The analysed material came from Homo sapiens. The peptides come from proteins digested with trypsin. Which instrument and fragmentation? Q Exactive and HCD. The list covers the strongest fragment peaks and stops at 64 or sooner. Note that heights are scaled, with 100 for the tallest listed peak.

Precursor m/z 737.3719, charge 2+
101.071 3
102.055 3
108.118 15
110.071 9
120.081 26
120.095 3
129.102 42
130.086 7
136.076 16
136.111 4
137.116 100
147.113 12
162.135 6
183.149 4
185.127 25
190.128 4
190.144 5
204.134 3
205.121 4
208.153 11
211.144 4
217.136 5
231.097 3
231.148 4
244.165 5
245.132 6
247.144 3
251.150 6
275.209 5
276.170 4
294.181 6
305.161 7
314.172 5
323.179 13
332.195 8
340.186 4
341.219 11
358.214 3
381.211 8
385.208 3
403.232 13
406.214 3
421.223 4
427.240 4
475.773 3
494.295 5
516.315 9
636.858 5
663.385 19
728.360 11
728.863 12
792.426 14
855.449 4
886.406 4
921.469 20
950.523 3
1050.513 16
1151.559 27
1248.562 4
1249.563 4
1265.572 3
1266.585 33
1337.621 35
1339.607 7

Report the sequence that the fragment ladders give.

The precursor, m/z 737.3719 with charge state 2+, has neutral mass 1472.729 Da.

y series, C-terminal residue first, counted from water plus a proton (19.018):
y1 185.127: +166.109 = R(+10.01)
y2 332.195: +147.068 = F
y3 403.232: +71.037 = A
y4 516.315: +113.083 = L/I
y5 663.385: +147.070 = F
y6 792.426: +129.041 = E
y7 921.469: +129.043 = E
y8 1050.513: +129.044 = E
y9 1151.559: +101.046 = T
y10 1266.585: +115.026 = D
y11 1337.621: +71.036 = A
Last y -> MH+ (whole peptide): 136.12 = K(+8.01)

b ions, from the N-terminus, starting at a proton (1.007):
b? 208.153: +207.146 = a stretch of undetermined residues
b? 323.179: +115.026 = D

Match: K(+8.01)ADTEEEFLAFR(+10.01), calculated mass 1472.727 Da. These steps cannot tell L from I.

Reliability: very strong, 99%
Peak annotations: [(185.127, "y1"), (332.195, "y2"), (403.232, "y3"), (516.315, "y4"), (663.385, "y5"), (792.426, "y6"), (921.469, "y7"), (1050.513, "y8"), (1151.559, "y9"), (1266.585, "y10"), (1337.621, "y11"), (208.153, "b2"), (323.179, "b3"), (1249.563, "y10-17"), (190.144, "b2-18"), (406.214, "b4-18"), (728.360, "prec-18^2"), (728.863, "prec-17^2"), (231.097, "internal-TE"), (102.055, "imm E"), (120.081, "imm F")]